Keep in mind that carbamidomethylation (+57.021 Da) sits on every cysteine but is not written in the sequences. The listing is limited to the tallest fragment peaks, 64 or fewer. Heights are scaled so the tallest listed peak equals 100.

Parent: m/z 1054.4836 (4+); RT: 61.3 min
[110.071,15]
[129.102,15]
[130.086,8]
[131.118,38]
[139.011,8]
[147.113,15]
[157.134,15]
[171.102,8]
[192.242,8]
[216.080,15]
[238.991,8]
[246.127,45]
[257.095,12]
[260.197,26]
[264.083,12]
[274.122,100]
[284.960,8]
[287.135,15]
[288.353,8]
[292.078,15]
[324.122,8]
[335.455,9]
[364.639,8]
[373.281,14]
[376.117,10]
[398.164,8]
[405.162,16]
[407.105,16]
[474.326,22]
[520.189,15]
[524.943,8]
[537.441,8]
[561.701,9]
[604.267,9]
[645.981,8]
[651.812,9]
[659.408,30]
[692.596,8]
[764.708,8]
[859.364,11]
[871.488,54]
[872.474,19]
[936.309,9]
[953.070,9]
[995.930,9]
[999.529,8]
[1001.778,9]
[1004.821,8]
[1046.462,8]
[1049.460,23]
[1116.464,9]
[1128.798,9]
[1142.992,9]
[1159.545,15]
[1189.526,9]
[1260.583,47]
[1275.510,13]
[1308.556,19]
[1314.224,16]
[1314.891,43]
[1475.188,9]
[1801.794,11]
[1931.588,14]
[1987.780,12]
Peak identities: y1 +K (147.113), y2 +L (260.197), y3 +L (373.281), y4 +T (474.326), y6 +GQ (659.408), y8 +PD (871.488), b2 +IC (274.122), b3 +M (405.162), b4 +D (520.189), y1-H2O (129.102), y1-NH3 (130.086), a2 (246.127), int(GQT) (287.135), int(MDE) (376.117), int(QPDG) (398.164), int(CMD) (407.105), H immonium (110.071)
Interpretation: ICMDEDGNEKRPGDVWTLPDQCHTVTCQPDGQTLLK via the M+1 peak (50%) or ICMDEDGN(deam)EKRPGDVWTLPDQCHTVTCQPDGQTLLK (40%)
Protein: von Willebrand factor (VWF, P04275); Precursor neutral mass: 4213.905 Da (M+1 peak)

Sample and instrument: The sample derives from Homo sapiens. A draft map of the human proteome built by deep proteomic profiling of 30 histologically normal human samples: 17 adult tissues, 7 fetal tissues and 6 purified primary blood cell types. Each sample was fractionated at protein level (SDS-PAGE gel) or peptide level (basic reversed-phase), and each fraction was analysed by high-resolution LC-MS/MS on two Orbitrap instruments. Sample details: clinical group: histologically normal; time: adult; material: ovary; extract: basic reversed-phase peptide fractionation; method: basic reversed-phase fractionation, LTQ Orbitrap Elite; fraction: 10. Protein cleavage by trypsin. The fragmentation method was HCD.